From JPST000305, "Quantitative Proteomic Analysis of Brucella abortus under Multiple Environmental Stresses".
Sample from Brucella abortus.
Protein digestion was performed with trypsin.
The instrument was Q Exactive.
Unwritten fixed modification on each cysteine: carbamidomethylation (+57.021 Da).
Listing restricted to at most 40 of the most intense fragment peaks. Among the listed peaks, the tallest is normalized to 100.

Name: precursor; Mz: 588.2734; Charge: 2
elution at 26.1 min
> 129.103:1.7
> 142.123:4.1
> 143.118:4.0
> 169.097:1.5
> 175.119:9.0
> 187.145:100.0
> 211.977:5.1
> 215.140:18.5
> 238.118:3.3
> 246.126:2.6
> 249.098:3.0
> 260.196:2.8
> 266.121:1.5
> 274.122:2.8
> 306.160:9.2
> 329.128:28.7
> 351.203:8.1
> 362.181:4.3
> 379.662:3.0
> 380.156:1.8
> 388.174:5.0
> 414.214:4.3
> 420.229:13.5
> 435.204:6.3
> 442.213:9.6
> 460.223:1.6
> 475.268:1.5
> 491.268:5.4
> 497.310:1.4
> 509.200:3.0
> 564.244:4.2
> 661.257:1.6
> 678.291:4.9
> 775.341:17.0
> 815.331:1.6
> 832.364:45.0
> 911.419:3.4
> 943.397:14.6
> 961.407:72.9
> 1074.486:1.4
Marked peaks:
a2: 187.145
y8: 961.407
y7: 832.364
b2: 215.140
y6: 775.341
y8-H2O: 943.397
y2: 306.160
y1: 175.119
y3: 435.204
y6++: 388.174
y5: 678.291
y4: 564.244
y6-NH3++: 379.662
y5-NH3: 661.257
y7-NH3: 815.331
y9: 1074.486
Matches:
  TIEGPNEEMR [confident, 99%]
Theoretical neutral mass: 1174.5288 Da | Precursor error: +2.9 ppm | Backbone bonds with an ion: 9 of 9 | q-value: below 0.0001 | Protein match: Saccharopine dehydrogenase NADP binding domain-containing protein (BruAb2_1086, Q576H5) | Protein's organism: Brucella abortus | Residues whose order the peaks leave open: none